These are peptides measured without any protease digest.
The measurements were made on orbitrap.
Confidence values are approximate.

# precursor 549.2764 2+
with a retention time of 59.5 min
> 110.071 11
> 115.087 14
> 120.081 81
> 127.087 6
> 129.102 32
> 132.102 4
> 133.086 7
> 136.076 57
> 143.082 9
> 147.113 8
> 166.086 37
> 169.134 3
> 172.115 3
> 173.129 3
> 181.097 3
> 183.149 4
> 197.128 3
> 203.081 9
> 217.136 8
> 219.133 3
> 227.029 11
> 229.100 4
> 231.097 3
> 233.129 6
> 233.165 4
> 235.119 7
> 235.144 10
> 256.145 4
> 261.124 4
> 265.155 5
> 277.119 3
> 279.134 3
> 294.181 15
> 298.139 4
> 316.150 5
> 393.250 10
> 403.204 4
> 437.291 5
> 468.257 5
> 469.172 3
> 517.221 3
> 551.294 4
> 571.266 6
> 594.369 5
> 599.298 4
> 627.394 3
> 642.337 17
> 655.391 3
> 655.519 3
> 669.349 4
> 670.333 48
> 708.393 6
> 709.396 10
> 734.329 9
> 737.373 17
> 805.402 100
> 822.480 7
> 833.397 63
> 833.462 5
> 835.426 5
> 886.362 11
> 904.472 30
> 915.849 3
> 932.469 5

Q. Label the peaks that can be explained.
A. 805.402 [a7+] | 120.081 [imm(F)] | 833.397 [b7+] | 136.076 [imm(Y)] | 670.333 [b6+] | 166.086 [y1+] | 904.472 [a8+] | 642.337 [a6+] | 734.329 [int(PRDMAY)] | 571.266 [int(PRDMA)] | 468.257 [b4+] | 265.155 [y2+] | 932.469 [b8+] | 599.298 [b5+] | 197.128 [b2+] | 169.134 [a2+]

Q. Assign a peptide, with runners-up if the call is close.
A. VPRDMAYVF (prob. 99%)

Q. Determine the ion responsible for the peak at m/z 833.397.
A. Identity of m/z 833.397: b7+ - the first 7 residues (VPRDMAY), charge 1+.